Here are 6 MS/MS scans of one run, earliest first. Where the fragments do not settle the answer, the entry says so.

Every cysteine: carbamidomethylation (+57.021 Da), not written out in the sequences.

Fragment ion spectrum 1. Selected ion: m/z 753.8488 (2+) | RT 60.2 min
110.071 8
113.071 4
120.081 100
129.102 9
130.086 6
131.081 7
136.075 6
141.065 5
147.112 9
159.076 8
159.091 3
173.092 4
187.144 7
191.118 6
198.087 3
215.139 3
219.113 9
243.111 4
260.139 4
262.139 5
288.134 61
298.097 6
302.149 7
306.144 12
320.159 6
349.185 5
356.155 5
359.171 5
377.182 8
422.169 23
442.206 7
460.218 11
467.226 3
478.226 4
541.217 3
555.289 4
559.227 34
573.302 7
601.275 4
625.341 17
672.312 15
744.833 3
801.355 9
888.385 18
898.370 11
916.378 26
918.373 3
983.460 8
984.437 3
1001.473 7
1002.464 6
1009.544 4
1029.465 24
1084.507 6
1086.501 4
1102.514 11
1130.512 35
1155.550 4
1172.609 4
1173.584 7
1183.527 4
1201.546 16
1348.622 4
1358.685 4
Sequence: GTFATLS[+27.9949]ELHCDK (90%)
Mods: formylation on S7 | Error: +0.7 ppm | Neutral mass: 1505.683 Da
Labelled peaks: 120.08 [immonium F] | 288.13 [b3-18] | 1130.51 [y9] | 559.23 [y4] | 916.38 [y7] | 1029.47 [y8] | 422.17 [y3] | 1201.55 [y10] | 672.31 [y5] | 306.14 [b3] | 460.22 [b5-18] | 898.37 [y7-18] | 129.10 [y1-18] | 219.11 [internal-FA] | 147.11 [y1] | 801.36 [y6] | 377.18 [b4] | 110.07 [immonium H] | 159.08 [b2] | 573.30 [b6-18] | 187.14 [internal-TL-28] | 131.08 [a2] | 302.15 [internal-TFA-18] | 320.16 [internal-TFA] | 191.12 [internal-FA-28] | 298.10 [internal-HC] | 130.09 [y1-17] | 262.14 [y2] | 359.17 [b4-18] | 141.07 [b2-18] | 349.19 [a4] | 478.23 [b5] | 601.28 [y10^2] | 1348.62 [y11] | 1183.53 [y10-18] | 173.09 [internal-AT] | 215.14 [internal-TL] | 541.22 [y4-18]

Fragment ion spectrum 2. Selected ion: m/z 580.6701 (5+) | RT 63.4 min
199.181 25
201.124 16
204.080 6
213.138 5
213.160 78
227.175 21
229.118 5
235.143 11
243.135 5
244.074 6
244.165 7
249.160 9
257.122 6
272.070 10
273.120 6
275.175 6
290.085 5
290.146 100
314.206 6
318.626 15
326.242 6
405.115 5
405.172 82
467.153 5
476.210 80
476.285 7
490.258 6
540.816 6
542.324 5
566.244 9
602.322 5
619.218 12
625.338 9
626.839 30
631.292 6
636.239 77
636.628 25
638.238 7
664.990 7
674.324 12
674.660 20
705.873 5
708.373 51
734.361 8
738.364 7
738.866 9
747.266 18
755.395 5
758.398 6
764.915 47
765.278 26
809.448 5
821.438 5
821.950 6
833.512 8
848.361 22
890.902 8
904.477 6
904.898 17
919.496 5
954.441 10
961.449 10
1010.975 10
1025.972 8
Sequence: LVTDLTK[+42.0106]VHTECCHGDLLECADDR (30%)
Neutral mass: 2898.314 Da
Labelled peaks: 290.15 [y2] | 405.17 [y3] | 476.21 [y4] | 213.16 [b2] | 636.24 [y5] | 765.28 [y6] | 199.18 [internal-LL-28] | 227.18 [internal-LL] | 674.66 [b17^3] | 747.27 [y6-18] | 201.12 [internal-VT] | 318.63 [y5^2] | 619.22 [y5-17] | 273.12 [y2-17] | 314.21 [b3] | 542.32 [b5] | 243.14 [internal-LE] | 229.12 [internal-DL]

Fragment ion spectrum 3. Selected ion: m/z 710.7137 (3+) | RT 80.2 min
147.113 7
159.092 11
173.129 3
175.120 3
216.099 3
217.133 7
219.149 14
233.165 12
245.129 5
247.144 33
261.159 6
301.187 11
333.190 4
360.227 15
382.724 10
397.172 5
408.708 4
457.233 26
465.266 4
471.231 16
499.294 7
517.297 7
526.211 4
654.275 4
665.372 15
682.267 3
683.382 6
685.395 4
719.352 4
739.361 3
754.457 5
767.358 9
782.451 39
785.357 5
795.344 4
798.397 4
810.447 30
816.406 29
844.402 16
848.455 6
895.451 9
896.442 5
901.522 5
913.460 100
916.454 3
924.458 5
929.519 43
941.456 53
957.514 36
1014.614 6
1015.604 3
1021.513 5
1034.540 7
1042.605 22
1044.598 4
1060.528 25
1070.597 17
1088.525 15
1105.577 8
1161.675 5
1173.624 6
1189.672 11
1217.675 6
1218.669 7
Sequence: unassigned
Neutral mass: 2129.119 Da

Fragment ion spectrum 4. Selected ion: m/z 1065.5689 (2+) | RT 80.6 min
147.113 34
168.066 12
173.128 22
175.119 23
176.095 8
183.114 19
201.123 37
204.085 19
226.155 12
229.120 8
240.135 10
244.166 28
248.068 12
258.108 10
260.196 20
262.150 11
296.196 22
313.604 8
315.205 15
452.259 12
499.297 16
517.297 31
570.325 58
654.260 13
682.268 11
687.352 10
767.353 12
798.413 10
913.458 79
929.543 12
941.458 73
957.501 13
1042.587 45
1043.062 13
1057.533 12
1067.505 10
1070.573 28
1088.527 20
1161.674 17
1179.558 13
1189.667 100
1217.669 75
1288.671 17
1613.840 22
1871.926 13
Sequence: RTVAAPSVFIFPPS[+27.9949]DEQLK (35%)
Neutral mass: 2129.123 Da
Labelled peaks: 1189.67 [b11] | 941.46 [y8] | 147.11 [y1] | 517.30 [y4] | 1613.84 [b15] | 1088.53 [y9] | 260.20 [y2] | 1161.67 [a11] | 499.30 [b5] | 682.27 [internal-PPS[+27.9949]DEQ] | 798.41 [b15-18^2] | 240.14 [internal-AAP]

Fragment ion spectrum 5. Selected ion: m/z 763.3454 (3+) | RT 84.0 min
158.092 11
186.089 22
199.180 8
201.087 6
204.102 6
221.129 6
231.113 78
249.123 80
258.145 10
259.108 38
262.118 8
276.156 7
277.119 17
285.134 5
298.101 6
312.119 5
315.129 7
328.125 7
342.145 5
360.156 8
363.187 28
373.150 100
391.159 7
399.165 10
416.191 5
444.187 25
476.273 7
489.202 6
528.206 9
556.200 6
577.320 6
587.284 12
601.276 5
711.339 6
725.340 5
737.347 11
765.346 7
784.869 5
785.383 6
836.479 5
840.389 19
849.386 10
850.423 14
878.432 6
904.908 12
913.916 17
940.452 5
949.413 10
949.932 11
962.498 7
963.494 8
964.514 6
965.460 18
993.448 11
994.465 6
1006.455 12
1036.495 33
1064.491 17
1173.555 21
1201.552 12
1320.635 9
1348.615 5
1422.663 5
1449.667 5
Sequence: EFNAET[+27.9949]FTFHADICTLSEK (45%); alternatively EFNAETFT[+27.9949]FHADICTLSEK (40%)
Neutral mass: 2287.014 Da
Labelled peaks for the leading candidate: 373.15 [b3-18] | 249.12 [a2] | 259.11 [b2-18] | 1036.50 [y9] | 363.19 [y3] | 444.19 [b4-18] | 1173.56 [y10] | 840.39 [y14-18^2] | 965.46 [y8] | 913.92 [y15^2] | 277.12 [b2] | 850.42 [y7] | 587.28 [y10^2] | 1006.46 [y17^2] | 904.91 [y15-18^2] | 737.35 [y6] | 849.39 [y14^2] | 258.15 [y2-18] | 1320.64 [y11] | 262.12 [internal-FN] | 391.16 [b3] | 276.16 [y2] | 476.27 [y4] | 315.13 [internal-NAE] | 577.32 [y5] | 711.34 [y12^2] | 201.09 [internal-AE] | 285.13 [internal-FH] | 784.87 [y13^2]

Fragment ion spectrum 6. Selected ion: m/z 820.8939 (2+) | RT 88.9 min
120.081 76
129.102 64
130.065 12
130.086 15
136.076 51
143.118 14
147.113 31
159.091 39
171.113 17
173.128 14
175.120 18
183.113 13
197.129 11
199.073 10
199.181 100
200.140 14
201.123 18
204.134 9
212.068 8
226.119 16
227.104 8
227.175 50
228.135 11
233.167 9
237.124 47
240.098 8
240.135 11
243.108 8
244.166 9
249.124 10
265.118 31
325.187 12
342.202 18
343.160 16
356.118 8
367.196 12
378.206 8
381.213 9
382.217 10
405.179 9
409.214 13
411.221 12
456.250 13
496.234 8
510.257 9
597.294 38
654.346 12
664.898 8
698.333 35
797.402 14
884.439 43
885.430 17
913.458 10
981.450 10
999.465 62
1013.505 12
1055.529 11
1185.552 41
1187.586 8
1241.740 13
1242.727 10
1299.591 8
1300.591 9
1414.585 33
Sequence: LLDNWDSVTST[+27.9949]FSK (45%); alternatively LLDNWDSVTSTFS[+27.9949]K (35%)
Neutral mass: 1639.773 Da
Labelled peaks for the leading candidate: 199.18 [a2] | 120.08 [immonium F] | 129.10 [y1-18] | 999.47 [y9] | 227.18 [b2] | 884.44 [y8] | 1185.55 [y10] | 159.09 [immonium W] | 597.29 [y5] | 698.33 [y6] | 147.11 [y1] | 201.12 [internal-VT] | 342.20 [b3] | 343.16 [internal-LDN] | 130.09 [y1-17] | 797.40 [y7] | 173.13 [internal-VT-28] | 456.25 [b4] | 183.11 [internal-VT-18] | 981.45 [y9-18] | 510.26 [y4] | 1300.59 [y11 M+1] | 381.21 [y3] | 1299.59 [y11]

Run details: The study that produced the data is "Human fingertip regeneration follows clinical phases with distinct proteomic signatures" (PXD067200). The sample derives from Homo sapiens. Human fingertip amputations were treated with a silicone finger cap with a reservoir from which wound fluid was collected at regular intervals during regeneration. Wound fluid proteomes were profiled by gel-based LC-MS/MS to characterize four clinically defined regeneration phases (coagulation, hypergranulation, proliferation, epithelialization). Each wound fluid sample was separated on a gel and cut into several regions that were measured separately. Experimental condition: material: wound fluid; clinical group: fingertip amputation wound; treatment: silicone finger cap. Enzymatic digestion was performed using trypsin. Note that the instrument was Q Exactive HF.